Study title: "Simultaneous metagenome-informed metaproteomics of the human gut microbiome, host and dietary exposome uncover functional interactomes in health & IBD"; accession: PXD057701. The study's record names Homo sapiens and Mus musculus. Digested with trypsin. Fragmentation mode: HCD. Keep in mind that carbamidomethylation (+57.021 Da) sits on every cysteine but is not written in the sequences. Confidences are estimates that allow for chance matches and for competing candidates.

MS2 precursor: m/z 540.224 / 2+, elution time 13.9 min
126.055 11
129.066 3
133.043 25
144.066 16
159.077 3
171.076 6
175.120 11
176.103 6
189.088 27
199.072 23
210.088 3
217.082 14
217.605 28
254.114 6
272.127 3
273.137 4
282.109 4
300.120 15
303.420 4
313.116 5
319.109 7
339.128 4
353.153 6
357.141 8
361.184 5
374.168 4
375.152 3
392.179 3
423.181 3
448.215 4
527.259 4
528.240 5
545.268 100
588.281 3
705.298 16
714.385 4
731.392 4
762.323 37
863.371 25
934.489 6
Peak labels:
y1	175.12
y3	361.18
y4	448.22
y5	545.27
y5²⁺	273.14
y6	705.30
y6²⁺	353.15
y7	762.32
y8	863.37
b2	217.08
b4	375.15
y5-H2O	527.26
y5-NH3	528.24
y8-H2O²⁺	423.18
b2-H2O	199.07
b3-H2O	300.12
b4-H2O	357.14
a2	189.09
int. TG	159.08
int. TGC	319.11
immonium C(cam)	133.04
Potential peptides: {"DTTGCPSGER": "almost certain"}
Elemental formula: C40H66N14O19S; Explained intensity: 74%; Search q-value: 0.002; Protein: Mucin-2 (Fcgbp, E9Q9C6); Protein positions: 421-430; Stretches of unproven order: D1-T2, G8-E9